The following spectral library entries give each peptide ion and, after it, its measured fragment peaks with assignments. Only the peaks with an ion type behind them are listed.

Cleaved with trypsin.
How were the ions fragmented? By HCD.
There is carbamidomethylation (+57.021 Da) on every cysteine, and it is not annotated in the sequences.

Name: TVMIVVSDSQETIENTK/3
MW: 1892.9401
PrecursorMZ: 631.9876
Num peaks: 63
147.11 9 y1
171.15 13 internal VV-CO
173.13 100 a2
175.07 2 internal SD-CO
185.16 6 internal IV-CO
187.11 5 internal VS
187.14 6 internal TI-CO
198.09 2 internal SQ-H2O
199.14 8 internal VV
201.12 65 b2
203.07 10 internal SD
213.16 12 internal IV
215.14 2 internal TI
216.10 11 internal SQ
217.14 32 internal MI-CO
244.09 2 internal EN
245.13 31 internal MI
248.16 12 y2
258.11 5 internal QE
272.09 5 internal SDS-H2O
286.18 2 internal VVS
290.10 4 internal SDS
312.23 5 internal IVV
327.13 3 internal SQE-H2O
332.16 43 b3
344.20 28 internal VMI
345.14 6 internal SQE
345.18 6 y3-NH3
362.20 28 y3
399.26 2 internal IVVS
417.25 8 a4
427.24 9 b4-H2O
443.27 10 internal VMIV
445.25 27 b4
458.23 3 internal TIEN
472.74 7 y8-H2O^2
473.24 23 y4-H2O
491.25 47 y4
516.32 2 a5
526.30 11 b5-H2O
544.32 18 b5
586.32 2 y5-H2O
604.33 32 y5
625.38 5 b6-H2O
643.39 5 b6
687.37 3 y6-H2O
688.35 5 y6-NH3
705.38 56 y6
816.41 13 y7-H2O
817.40 9 y7-NH3
834.42 47 y7
944.46 2 y8-H2O
945.45 15 y8-NH3
962.49 5 y8
1031.50 5 y9-H2O
1049.51 9 y9
1147.51 2 y10-NH3
1164.54 8 y10
1233.56 9 y11-H2O
1234.54 9 y11-NH3
1251.56 21 y11
1333.61 2 y12-NH3
1350.64 8 y12
Confidence in the match: 99%